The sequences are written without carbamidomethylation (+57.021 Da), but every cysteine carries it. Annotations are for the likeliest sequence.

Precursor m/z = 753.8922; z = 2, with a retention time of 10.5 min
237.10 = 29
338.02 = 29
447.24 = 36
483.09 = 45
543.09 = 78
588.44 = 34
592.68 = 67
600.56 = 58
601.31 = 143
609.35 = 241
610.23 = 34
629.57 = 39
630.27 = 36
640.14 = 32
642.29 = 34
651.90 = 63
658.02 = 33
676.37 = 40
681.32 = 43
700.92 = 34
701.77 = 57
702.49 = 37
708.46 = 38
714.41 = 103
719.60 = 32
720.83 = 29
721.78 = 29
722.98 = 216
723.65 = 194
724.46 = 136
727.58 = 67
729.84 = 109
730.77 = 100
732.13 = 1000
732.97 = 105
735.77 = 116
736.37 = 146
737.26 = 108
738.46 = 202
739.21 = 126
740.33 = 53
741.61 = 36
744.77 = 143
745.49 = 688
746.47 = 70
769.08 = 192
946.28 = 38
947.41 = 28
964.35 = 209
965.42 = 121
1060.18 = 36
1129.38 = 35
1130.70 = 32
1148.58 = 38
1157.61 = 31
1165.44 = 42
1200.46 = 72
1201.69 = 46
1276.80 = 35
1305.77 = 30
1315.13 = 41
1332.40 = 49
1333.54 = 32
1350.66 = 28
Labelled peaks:
447.24  y4
681.32  y6 +SF
738.46  y7 +G
964.35  y9 +PE
609.35  y11 2+ +PR
543.09  b5
640.14  b6 +P
769.08  b7 +E
1060.18  b10 +GSF
1332.40  b13 +SKG
946.28  y9-H2O
1200.46  y11-NH3
1129.38  b11-H2O
744.77  parent-H2O 2+
965.42  y9 iso1
1333.54  b13 iso1
Likeliest peptide: STTPRPEGSFSKGR
Chance of being right: 99%
Mods: none
Molecular formula: C63H103N21O22
Theoretical neutral mass: 1505.7587 Da
Mass error: +7.4 ppm
Share of listed intensity explained: 25%
Bond coverage: 7 of 13
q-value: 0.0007
Protein match: S1 RNA binding domain protein (C8U37_10341, A0A2T5IPA4)
Location: 97-110
Species: Trichococcus patagoniensis
Order not fixed by the main ion series: S1-T3, P4-R5, S9-F10, S11-G13

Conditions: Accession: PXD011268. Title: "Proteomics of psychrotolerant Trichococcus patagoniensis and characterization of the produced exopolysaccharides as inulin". The sample comes from Trichococcus patagoniensis. Sample conditions: strain: DSM 18806T; material: cells; treatment: growth at 0 °C; extract: French press lysate, in-gel tryptic digest; fraction: gel slice d. Digestion of the proteins employed trypsin. The instrument in this experiment was LTQ Orbitrap; ions were fragmented by CID. The fragment scans are low resolution (about ±0.5 m/z).